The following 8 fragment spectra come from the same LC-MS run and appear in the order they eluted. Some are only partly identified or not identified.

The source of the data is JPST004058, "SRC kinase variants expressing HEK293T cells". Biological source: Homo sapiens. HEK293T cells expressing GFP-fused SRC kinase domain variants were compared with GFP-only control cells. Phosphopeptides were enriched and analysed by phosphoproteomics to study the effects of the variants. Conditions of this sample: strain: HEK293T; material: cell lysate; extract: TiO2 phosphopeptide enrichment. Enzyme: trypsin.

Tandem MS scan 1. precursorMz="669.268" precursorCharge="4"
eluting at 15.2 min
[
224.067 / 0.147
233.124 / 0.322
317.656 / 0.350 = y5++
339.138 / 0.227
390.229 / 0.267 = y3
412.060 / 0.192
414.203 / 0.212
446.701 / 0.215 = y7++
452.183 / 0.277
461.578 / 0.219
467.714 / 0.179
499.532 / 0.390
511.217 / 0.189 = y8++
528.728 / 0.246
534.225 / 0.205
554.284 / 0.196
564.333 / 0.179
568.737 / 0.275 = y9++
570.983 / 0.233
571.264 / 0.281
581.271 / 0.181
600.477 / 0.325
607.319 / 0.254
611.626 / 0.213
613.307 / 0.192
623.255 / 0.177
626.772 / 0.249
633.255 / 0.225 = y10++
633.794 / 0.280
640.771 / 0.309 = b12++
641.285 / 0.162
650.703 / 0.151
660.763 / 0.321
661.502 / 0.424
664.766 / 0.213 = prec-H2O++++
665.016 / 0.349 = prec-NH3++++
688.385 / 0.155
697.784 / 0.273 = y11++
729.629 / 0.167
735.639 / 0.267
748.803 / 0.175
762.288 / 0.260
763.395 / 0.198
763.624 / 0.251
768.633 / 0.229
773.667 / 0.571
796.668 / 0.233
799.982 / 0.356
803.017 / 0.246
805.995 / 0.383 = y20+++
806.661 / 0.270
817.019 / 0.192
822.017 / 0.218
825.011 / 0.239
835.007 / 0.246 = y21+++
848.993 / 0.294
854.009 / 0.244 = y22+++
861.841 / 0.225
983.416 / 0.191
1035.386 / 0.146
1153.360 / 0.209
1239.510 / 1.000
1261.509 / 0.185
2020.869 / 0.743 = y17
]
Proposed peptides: {"NGSLDS(ph)PGKQDTEEDEEEDEKDK": "fairly confident", "NGS(ph)LDSPGKQDTEEDEEEDEKDK": "doubtful"}
Localization is not certain.

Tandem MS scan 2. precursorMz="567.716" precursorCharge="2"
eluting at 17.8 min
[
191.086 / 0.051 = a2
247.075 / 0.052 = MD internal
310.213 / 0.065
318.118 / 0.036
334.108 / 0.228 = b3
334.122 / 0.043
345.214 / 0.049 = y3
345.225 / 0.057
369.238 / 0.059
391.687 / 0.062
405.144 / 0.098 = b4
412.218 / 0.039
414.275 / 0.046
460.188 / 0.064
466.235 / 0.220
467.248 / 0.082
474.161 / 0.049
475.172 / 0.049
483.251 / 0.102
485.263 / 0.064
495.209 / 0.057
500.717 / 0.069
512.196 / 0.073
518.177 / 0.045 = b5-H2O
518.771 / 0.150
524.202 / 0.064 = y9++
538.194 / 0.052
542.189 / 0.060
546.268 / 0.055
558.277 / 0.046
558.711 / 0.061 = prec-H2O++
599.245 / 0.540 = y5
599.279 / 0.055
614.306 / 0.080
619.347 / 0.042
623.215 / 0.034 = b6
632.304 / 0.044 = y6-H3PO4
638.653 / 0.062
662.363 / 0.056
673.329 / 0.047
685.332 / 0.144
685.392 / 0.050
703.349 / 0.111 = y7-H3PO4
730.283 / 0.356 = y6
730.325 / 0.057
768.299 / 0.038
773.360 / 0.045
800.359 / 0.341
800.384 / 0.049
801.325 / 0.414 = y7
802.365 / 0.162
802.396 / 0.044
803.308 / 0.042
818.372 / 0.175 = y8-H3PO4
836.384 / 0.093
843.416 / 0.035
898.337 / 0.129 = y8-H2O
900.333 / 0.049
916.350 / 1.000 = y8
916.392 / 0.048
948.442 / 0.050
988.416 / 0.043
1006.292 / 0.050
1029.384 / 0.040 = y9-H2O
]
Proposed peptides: {"SMDAMSS(ph)PTK": "fairly confident"}

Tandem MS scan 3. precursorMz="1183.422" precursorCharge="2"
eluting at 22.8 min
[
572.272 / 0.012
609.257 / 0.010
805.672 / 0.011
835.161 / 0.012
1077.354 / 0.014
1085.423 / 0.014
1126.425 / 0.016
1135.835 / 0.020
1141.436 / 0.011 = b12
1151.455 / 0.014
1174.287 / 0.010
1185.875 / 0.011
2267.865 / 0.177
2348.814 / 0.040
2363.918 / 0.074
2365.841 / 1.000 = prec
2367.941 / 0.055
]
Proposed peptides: {"NM(ox)GGPYGGGNYGPGGSGGS(ph)GGY(ph)GGR": "doubtful", "NM(ox)GGPYGGGNYGPGGS(ph)GGSGGY(ph)GGR": "doubtful", "NM(ox)GGPYGGGNYGPGGS(ph)GGS(ph)GGYGGR": "doubtful"}
Localization is not certain.

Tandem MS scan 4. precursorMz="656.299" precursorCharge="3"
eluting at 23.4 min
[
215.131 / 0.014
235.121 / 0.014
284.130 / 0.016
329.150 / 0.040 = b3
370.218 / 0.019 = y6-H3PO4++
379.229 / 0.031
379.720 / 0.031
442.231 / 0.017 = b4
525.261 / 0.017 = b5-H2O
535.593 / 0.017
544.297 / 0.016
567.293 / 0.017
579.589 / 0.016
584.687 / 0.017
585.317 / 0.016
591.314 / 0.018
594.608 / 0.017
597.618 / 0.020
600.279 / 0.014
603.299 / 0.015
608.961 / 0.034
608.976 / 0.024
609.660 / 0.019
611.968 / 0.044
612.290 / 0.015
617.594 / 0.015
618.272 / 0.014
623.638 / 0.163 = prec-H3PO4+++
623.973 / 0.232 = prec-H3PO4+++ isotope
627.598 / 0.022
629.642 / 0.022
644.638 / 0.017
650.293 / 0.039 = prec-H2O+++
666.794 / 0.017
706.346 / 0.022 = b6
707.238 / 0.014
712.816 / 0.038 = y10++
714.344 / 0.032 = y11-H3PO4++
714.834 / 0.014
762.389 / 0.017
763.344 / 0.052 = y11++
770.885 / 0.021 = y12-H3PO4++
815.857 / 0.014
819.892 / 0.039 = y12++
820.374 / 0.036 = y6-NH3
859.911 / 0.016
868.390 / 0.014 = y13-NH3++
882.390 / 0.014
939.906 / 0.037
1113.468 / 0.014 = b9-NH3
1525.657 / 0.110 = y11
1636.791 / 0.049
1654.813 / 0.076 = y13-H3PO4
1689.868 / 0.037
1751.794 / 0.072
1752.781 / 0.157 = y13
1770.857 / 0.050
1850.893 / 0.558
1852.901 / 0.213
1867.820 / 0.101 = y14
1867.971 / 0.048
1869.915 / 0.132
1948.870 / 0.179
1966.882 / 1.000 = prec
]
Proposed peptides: {"VDNLTYRTS(ph)PDT(ph)LRR": "leaning", "VDNLTY(ph)RTSPDT(ph)LRR": "doubtful", "VDNLTYRT(ph)SPDT(ph)LRR": "doubtful"}
Localization is not certain.

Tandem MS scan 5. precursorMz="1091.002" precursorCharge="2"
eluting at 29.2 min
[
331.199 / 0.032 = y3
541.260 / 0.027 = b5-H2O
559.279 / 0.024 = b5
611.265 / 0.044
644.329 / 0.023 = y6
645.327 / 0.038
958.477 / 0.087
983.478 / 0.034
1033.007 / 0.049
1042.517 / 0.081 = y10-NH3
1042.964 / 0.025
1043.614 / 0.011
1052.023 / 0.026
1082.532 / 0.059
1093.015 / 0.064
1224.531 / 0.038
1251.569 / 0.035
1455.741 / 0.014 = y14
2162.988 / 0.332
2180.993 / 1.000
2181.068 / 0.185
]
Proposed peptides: {"ESTQLS(ph)PADLTEGKPTDPSK": "fairly confident"}

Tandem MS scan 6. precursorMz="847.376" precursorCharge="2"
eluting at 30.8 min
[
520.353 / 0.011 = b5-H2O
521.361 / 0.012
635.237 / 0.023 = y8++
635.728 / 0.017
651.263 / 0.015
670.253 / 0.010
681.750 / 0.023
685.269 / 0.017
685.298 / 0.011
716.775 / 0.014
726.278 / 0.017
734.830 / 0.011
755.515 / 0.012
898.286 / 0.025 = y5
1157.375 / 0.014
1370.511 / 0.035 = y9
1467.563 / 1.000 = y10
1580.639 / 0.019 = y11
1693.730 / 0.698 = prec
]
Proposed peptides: {"IIPTLEEY(ph)QHY(ph)K": "fairly confident"}

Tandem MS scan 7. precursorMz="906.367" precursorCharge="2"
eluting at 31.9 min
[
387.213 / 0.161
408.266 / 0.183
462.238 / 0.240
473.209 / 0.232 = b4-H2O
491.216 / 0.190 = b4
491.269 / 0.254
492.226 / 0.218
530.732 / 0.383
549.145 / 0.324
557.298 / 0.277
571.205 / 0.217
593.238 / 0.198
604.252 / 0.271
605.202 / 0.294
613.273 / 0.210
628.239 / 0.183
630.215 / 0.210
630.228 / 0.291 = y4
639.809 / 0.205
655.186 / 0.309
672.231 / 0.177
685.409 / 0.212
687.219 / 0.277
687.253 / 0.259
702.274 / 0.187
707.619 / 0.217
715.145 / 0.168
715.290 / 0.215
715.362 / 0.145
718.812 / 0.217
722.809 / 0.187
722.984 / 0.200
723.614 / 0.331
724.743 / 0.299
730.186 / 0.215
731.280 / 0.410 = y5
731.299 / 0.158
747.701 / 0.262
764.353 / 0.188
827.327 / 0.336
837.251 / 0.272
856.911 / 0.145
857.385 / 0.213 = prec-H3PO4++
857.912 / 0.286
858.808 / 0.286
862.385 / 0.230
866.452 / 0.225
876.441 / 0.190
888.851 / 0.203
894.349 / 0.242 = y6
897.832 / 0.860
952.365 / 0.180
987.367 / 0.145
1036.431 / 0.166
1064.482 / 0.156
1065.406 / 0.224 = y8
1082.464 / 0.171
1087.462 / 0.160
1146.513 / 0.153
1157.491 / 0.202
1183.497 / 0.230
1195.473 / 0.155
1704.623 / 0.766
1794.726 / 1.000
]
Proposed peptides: {"DDFLQQNGYTPY(ph)DR": "fairly confident"}

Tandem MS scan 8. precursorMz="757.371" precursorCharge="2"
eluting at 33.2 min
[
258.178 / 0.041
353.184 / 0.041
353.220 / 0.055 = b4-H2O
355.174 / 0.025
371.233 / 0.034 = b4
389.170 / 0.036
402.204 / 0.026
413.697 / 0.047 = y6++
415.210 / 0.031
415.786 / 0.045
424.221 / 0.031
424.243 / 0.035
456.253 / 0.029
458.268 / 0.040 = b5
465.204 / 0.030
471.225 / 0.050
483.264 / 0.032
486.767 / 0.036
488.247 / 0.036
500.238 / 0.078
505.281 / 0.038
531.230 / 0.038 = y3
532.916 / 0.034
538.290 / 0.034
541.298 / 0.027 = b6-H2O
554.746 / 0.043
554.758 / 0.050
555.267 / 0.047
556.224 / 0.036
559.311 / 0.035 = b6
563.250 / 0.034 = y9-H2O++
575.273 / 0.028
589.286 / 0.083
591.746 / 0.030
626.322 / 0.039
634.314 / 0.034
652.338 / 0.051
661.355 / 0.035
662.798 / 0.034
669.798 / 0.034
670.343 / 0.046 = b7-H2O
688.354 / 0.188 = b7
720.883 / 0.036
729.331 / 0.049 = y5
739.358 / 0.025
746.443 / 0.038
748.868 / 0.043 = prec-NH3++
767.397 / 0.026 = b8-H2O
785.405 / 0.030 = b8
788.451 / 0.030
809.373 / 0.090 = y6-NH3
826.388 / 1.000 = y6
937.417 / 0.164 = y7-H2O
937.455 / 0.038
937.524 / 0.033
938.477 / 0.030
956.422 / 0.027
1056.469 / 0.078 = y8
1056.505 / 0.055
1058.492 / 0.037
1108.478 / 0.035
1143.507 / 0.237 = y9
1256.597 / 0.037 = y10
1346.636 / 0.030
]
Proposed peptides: {"AVSISTEPPTY(ph)LR": "confident"}